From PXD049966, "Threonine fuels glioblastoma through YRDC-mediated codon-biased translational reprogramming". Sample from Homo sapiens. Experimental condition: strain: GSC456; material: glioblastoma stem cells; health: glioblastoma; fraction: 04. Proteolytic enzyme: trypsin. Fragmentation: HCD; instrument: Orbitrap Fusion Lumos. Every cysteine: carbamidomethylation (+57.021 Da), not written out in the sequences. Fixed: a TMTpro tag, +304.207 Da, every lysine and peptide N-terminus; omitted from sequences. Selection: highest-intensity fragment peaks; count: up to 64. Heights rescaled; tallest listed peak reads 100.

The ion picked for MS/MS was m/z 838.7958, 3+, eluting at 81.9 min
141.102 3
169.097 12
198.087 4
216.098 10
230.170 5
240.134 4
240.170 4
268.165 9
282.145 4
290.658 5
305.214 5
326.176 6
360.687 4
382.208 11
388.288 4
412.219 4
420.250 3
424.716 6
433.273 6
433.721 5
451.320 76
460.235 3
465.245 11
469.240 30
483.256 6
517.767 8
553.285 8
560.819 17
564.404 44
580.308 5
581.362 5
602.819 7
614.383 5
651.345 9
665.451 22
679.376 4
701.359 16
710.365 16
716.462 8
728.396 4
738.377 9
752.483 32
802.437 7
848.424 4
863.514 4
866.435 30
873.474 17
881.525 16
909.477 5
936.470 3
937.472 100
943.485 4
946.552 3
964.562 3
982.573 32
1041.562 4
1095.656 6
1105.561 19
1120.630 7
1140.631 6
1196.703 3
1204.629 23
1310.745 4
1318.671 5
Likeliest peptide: QM[Oxidation]ASQAPAVNTLTESTLK
Confidence in the match: very strong, 99%
PTMs: oxidation on M2; Chemical formula: C95[13C]14H186N24[15N]4O36S; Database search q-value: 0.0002; Source protein: Nuclear pore complex protein Nup214 (NUP214, P35658)
Ion assignments:
141.102	internal AP-CO
169.097	internal AP
198.087	internal SQ-H2O
216.098	internal SQ
240.134	internal APA
268.165	internal PAV
305.214	whole tag
382.208	internal PAVN
433.273	b1
451.320	y1
483.256	internal PAVNT
564.404	y2
580.308	b2
651.345	b3
665.451	y3
738.377	b4
752.483	y4
802.437	b5-CH4SO
848.424	b5-H2O
863.514	y5-H2O
866.435	b5
873.474	b6-CH4SO
881.525	y5
909.477	a6
937.472	b6
964.562	y6-H2O
982.573	y6
1041.562	y17^2+
1095.656	y7
1105.561	b8
1140.631	b9-CH4SO
1196.703	y8
1204.629	b9
1310.745	y9
1318.671	b10